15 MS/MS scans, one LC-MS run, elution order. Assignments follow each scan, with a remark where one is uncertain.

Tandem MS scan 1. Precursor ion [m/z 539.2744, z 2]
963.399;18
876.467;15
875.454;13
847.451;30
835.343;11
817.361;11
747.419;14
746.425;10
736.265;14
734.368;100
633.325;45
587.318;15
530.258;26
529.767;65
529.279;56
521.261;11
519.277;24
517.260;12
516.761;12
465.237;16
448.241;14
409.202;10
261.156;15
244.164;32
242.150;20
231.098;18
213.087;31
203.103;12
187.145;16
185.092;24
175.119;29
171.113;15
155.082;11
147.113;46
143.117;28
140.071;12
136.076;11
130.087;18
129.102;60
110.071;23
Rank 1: ETITNAETAK (confidence 0.99)
Bond coverage: 6 of 9; Termini: one end was not made by the enzyme
Fragment ions: 129.102 is y1-H2O, 130.087 is y1-NH3, 147.113 is y1, 203.103 is a2, 213.087 is b2-H2O, 231.098 is b2, 448.241 is y4, 519.277 is y5, 633.325 is y6, 734.368 is y7, 847.451 is y8

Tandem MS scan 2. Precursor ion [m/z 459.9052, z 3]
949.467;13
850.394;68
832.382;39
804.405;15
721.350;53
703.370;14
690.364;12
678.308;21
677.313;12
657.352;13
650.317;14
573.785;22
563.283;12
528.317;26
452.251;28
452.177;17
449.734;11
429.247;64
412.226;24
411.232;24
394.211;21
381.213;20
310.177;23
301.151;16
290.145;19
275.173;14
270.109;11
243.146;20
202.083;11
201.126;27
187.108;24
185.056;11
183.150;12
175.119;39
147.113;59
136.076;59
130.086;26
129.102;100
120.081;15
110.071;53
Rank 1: KNSVVEASE[Dehydrated]AAYK (confidence 0.55); alternatively KNSVVEAS[Dehydrated]EAAYK (confidence 0.30)
Too few site-determining ions to place the modification firmly.
Fragment ions (best match): 129.102 is y1-H2O, 130.086 is y1-NH3, 136.076 is imm(Y), 147.113 is y1, 187.108 is int(SV), 202.083 is int(NS), 243.146 is b2, 270.109 is int(ASE[Dehydrated]), 301.151 is int(NSV), 310.177 is y2, 381.213 is y3, 411.232 is b4-H2O, 429.247 is b4, 452.251 is y4, 528.317 is b5, 563.283 is y5, 650.317 is y6, 657.352 is b6, 721.350 is y7, 832.382 is y8-H2O, 850.394 is y8, 949.467 is y9

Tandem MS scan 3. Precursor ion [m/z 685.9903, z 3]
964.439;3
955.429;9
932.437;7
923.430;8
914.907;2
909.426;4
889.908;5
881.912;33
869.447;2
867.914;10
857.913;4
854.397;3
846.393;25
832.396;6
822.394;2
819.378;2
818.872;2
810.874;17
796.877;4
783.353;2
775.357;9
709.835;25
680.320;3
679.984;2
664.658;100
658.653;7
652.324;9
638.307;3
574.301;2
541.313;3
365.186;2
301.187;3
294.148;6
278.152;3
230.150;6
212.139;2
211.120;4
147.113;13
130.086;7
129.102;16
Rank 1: ARLAEQAERYDDMAAAM[Oxidation]K (confidence 0.45); alternatively ARLAEQAERYDDMASAMK (confidence 0.40)
The evidence is split between these peptides.
Fragment ions (best match): 129.102 is y1-H2O, 130.086 is y1-NH3, 147.113 is y1, 211.120 is b2-NH3, 230.150 is y2-CH4SO, 294.148 is y2, 301.187 is y3-CH4SO, 365.186 is y3, 541.313 is b5, 574.301 is y6-CH4SO, 652.324 is b11(2+), 664.658 is prec-CH4SO(3+), 679.984 is prec-H2O(3+), 680.320 is prec-NH3(3+), 709.835 is b12(2+), 775.357 is b13(2+), 810.874 is b14(2+), 846.393 is b15(2+), 869.447 is b8, 881.912 is b16(2+), 914.907 is y16(2+), 955.429 is b17(2+)

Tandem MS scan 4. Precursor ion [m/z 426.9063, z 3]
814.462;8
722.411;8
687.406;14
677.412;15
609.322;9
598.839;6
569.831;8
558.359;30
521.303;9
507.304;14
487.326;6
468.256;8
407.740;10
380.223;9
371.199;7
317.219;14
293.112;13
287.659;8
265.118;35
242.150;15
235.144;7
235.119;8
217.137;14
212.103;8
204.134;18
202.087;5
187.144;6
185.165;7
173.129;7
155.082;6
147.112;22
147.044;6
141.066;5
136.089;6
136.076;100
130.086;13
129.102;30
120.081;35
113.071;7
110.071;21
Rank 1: T[Dehydrated]GPNLHGLFGRK (confidence 0.90)
Bond coverage: 6 of 11
Fragment ions: 110.071 is imm(H), 113.071 is a2, 120.081 is imm(F), 129.102 is y1-H2O, 130.086 is y1-NH3, 141.066 is b2, 147.112 is y1, 380.223 is y10(3+), 407.740 is y7(2+), 507.304 is y4, 521.303 is y9(2+), 569.831 is y10(2+), 677.412 is y6

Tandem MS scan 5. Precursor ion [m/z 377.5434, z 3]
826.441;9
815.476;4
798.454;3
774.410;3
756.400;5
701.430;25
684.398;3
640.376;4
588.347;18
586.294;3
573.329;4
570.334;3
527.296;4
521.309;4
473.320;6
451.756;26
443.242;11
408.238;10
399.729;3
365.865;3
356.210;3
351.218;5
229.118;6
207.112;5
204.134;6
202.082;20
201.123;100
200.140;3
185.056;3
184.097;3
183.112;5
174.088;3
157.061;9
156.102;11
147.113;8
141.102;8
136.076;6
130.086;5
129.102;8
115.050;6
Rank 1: DISNLDRLGK (confidence 0.99)
Bond coverage: 7 of 9; Termini: one end was not made by the enzyme
Fragment ions: 129.102 is y1-H2O, 130.086 is y1-NH3, 147.113 is y1, 174.088 is int(SN-CO), 201.123 is a2, 202.082 is int(SN), 204.134 is y2, 229.118 is b2, 351.218 is y6(2+), 399.729 is y7-NH3(2+), 408.238 is y7(2+), 443.242 is y8-NH3(2+), 451.756 is y8(2+), 473.320 is y4, 570.334 is y5-H2O, 588.347 is y5, 684.398 is y6-NH3, 701.430 is y6, 798.454 is y7-NH3, 815.476 is y7

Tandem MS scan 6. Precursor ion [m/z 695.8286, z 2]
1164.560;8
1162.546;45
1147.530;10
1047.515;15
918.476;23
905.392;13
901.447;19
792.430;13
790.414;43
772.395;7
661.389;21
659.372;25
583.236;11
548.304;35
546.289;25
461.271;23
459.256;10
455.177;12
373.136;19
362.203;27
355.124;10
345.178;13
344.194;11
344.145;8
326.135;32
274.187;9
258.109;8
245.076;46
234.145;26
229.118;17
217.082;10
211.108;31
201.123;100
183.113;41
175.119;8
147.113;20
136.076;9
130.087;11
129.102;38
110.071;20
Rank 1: EVDEQM[Oxidation]LS[Dehydrated]VQSK (confidence 0.35); alternatively something unlisted (confidence 0.65)
Fragment ions: 129.102 is y1-H2O, 130.087 is y1-NH3, 147.113 is y1, 183.113 is int(LS[Dehydrated]), 201.123 is a2, 211.108 is b2-H2O, 217.082 is int(DE-CO), 229.118 is b2, 234.145 is y2, 245.076 is int(DE), 258.109 is int(EQ), 326.135 is b3-H2O, 344.145 is b3, 344.194 is y3-H2O, 345.178 is y3-NH3, 355.124 is int(DEQ-H2O), 362.203 is y3, 373.136 is int(DEQ), 455.177 is b4-H2O, 461.271 is y4, 583.236 is b5-H2O, 772.395 is y7-H2O, 790.414 is y7, 901.447 is y8-NH3, 918.476 is y8, 1047.515 is y9, 1162.546 is y10

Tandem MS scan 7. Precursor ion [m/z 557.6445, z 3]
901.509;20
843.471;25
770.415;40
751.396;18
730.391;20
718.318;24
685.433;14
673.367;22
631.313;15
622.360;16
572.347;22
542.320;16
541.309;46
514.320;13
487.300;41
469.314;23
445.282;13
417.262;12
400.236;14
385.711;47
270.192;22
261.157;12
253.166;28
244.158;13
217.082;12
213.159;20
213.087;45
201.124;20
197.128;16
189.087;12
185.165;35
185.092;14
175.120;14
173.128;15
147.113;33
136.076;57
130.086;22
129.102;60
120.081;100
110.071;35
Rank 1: LYT[Dehydrated]LVLTDPDAPSRK (confidence 0.30); alternatively something unlisted (confidence 0.70)
Fragment ions: 129.102 is y1-H2O, 130.086 is y1-NH3, 136.076 is imm(Y), 147.113 is y1, 385.711 is y7(2+), 487.300 is y4, 541.309 is y5-NH3, 572.347 is b5, 673.367 is y6, 685.433 is b6, 770.415 is y7, 901.509 is b8

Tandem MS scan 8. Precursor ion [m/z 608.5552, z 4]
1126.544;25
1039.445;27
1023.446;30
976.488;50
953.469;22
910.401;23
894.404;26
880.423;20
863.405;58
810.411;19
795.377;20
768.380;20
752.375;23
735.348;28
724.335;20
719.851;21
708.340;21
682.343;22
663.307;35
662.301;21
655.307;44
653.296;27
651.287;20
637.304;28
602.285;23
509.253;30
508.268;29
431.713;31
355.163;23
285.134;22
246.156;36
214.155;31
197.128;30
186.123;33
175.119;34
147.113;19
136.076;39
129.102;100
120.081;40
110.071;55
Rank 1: unknown

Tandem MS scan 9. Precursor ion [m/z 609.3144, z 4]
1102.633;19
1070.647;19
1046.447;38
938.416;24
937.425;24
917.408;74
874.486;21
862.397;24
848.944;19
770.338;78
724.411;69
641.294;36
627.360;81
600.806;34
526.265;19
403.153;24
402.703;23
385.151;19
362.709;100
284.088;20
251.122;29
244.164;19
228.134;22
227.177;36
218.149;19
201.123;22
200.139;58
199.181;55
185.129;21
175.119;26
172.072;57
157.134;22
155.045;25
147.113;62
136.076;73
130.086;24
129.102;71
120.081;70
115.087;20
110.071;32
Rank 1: NIDNPAIADIYTEH[Oxidation]AHQVVVAK (confidence 0.20); alternatively NIDNPALADIYTEHAH[Oxidation]QVVVAK (confidence 0.05); alternatively NIDNPALADIYTEH[Oxidation]AHQVVVAK (confidence 0.05); alternatively something unlisted (confidence 0.70)
Fragment ions (best match): 110.071 is imm(H), 129.102 is y1-H2O, 130.086 is y1-NH3, 136.076 is imm(Y), 147.113 is y1, 200.139 is a2, 201.123 is y2-NH3, 218.149 is y2, 228.134 is b2, 848.944 is y15(2+)

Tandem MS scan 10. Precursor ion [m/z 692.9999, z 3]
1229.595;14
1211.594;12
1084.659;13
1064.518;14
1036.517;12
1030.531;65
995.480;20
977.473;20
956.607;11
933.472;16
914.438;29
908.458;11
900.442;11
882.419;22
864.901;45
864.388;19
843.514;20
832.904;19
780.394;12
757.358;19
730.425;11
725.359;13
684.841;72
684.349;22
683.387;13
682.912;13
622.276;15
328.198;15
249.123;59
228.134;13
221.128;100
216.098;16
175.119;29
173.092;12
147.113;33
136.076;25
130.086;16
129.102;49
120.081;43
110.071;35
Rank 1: TFVSQASATM[Oxidation]QQYAQRDK selected as M+1 (confidence 0.90)
Bond coverage: 7 of 17
Fragment ions: 120.081 is imm(F), 129.102 is y1-H2O, 130.086 is y1-NH3, 136.076 is imm(Y), 147.113 is y1, 173.092 is int(AT), 216.098 is int(SQ), 221.128 is a2, 249.123 is b2, 725.359 is y13-CH4SO(2+), 757.358 is y13(2+), 780.394 is y6, 832.904 is y15-CH4SO(2+), 864.901 is y15(2+), 908.458 is y7, 914.438 is y16(2+), 1036.517 is y8

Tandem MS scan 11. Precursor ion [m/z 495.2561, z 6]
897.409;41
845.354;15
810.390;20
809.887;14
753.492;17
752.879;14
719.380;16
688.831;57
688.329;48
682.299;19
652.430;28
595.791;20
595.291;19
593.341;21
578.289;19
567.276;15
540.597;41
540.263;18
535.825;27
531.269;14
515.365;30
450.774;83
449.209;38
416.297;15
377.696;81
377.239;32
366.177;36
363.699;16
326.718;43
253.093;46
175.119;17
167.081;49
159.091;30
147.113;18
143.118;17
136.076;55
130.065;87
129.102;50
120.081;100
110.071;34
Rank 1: DHLYGT[Dehydrated]LDPNTREWTDGLFTHVLRK (confidence 0.20); alternatively DHLYGTLD[Dehydrated]PNTREWTDGLFTHVLRK (confidence 0.10); alternatively something unlisted (confidence 0.70)
Too few site-determining ions to place the modification firmly.
Fragment ions (best match): 110.071 is imm(H), 120.081 is imm(F), 129.102 is y1-H2O, 136.076 is imm(Y), 147.113 is y1, 159.091 is imm(W), 253.093 is b2, 326.718 is y5(2+), 366.177 is b3, 377.239 is y6(2+), 416.297 is y3, 449.209 is b8(2+), 450.774 is y7(2+), 515.365 is y4, 535.825 is y9(2+), 593.341 is y10(2+), 652.430 is y5, 897.409 is b8

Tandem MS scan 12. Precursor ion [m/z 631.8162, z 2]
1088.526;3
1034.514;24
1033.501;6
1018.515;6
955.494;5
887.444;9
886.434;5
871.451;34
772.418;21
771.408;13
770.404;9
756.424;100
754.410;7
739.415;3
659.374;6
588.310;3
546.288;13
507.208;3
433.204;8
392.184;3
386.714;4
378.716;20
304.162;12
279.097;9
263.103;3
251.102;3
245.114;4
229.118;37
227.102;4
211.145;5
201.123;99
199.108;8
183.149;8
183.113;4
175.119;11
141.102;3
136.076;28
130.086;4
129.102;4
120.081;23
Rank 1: unidentified

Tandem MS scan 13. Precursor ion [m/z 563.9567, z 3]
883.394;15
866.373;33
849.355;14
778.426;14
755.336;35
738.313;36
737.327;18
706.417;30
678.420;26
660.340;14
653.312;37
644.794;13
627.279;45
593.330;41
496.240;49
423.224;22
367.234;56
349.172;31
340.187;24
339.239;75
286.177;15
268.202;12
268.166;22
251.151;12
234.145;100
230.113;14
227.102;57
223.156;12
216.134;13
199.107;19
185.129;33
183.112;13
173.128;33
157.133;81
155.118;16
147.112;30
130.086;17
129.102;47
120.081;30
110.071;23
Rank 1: no reliable match

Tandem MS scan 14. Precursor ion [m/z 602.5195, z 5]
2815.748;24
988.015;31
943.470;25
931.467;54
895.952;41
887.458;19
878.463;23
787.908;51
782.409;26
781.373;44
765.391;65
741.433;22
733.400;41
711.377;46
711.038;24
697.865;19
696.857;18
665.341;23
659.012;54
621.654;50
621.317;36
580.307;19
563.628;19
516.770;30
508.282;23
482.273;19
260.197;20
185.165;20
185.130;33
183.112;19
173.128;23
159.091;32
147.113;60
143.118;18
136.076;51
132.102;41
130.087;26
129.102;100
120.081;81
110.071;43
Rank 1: VSHALAEGLGVIACIGEKLDEREAGITEK (confidence 0.90)
Bond coverage: 9 of 28; Protein's organism: Mus musculus
Fragment ions: 110.071 is imm(H), 129.102 is y1-H2O, 130.087 is y1-NH3, 147.113 is y1, 508.282 is b5, 516.770 is y9(2+), 621.317 is y17(3+), 621.654 is y17(3+) 13C, 659.012 is y18(3+), 711.038 is y20(3+), 711.377 is y20(3+) 13C, 765.391 is b8, 787.908 is y14(2+), 878.463 is b9, 895.952 is y16(2+), 931.467 is y17(2+), 988.015 is y18(2+)

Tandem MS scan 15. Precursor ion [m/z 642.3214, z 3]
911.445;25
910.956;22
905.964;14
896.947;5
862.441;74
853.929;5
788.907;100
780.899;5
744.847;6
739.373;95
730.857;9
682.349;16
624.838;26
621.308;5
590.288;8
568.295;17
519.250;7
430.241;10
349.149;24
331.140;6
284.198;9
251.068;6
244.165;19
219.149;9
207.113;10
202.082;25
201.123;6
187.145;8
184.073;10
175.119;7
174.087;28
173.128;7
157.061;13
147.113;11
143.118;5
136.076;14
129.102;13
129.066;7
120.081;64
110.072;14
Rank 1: NSFVNDIFERIAGEASR (confidence 0.99)
Bond coverage: 11 of 16; Termini: one end was not made by the enzyme
Fragment ions: 120.081 is imm(F), 129.066 is int(AG), 174.087 is a2, 175.119 is y1, 184.073 is b2-H2O, 202.082 is b2, 331.140 is b3-H2O, 349.149 is b3, 430.241 is y8(2+), 519.250 is y5, 568.295 is y10(2+), 590.288 is y6, 624.838 is y11(2+), 682.349 is y12(2+), 730.857 is y13-NH3(2+), 739.373 is y13(2+), 788.907 is y14(2+), 853.929 is y15-NH3(2+), 862.441 is y15(2+), 896.947 is y16-H2O(2+), 905.964 is y16(2+)

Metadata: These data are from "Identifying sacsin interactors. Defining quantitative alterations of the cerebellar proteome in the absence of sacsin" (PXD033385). Species listed for the study: Homo sapiens and Mus musculus. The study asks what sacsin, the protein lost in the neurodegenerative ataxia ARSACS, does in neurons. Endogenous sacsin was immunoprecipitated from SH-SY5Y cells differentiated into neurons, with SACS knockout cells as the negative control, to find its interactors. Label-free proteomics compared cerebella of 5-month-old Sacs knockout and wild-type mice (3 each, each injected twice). Experimental condition: strain: C57BL/6; material: cerebellum; genotype: Sacs knockout; extract: whole tissue lysate (8 M urea); method: Orbitrap Exploris 480. The protein sample was treated with trypsin for digestion. Ions fragmented via HCD.